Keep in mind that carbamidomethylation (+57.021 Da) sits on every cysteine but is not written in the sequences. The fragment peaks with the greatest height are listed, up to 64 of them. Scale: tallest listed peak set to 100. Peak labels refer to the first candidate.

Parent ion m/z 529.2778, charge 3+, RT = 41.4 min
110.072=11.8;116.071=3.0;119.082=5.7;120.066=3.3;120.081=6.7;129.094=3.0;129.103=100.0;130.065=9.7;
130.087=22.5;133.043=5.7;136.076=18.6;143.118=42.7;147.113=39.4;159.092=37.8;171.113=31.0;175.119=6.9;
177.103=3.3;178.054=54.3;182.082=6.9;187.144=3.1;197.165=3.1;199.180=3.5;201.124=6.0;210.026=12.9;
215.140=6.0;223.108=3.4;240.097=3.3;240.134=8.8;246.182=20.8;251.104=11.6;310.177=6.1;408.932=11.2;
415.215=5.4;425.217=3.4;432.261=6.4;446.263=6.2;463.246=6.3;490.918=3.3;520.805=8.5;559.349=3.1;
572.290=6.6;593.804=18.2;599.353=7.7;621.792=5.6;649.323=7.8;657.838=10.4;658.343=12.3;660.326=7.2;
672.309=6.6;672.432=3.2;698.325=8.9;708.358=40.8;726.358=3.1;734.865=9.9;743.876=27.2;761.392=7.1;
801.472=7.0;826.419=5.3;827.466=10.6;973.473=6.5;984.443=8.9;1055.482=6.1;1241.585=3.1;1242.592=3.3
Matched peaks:
147.113: y1
246.182: y2
432.261: y3
761.392: y6
973.473: y8
593.804: y10^2+
657.838: y11^2+
708.358: y12^2+
743.876: y13^2+
171.113: b2
129.103: y1-18
130.087: y1-17
649.323: y11-17^2+
734.865: y13-18^2+
143.118: a2
159.092: W immonium
658.343: y11^2+ iso1
Call: VATQGRPDSNQWVK, 99%
Modified residues: none | Elemental formula: C68H108N22O22 | Calculated mass: 1584.8009 Da | Mass error: +6.7 ppm | Explained intensity: 56% | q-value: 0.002 | Neutral mass: 1584.812 Da | Residues whose order the peaks leave open: G5-R6, P7-D8, S9-Q11

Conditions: The material is from Nematostella vectensis. Sample conditions: material: whole polyps (3 females pooled); strain: North Carolina population; treatment: control (20 °C, normal conditions). Enzymatic digestion was performed using trypsin. Spectra were acquired by HCD fragmentation; the instrument was Q Exactive.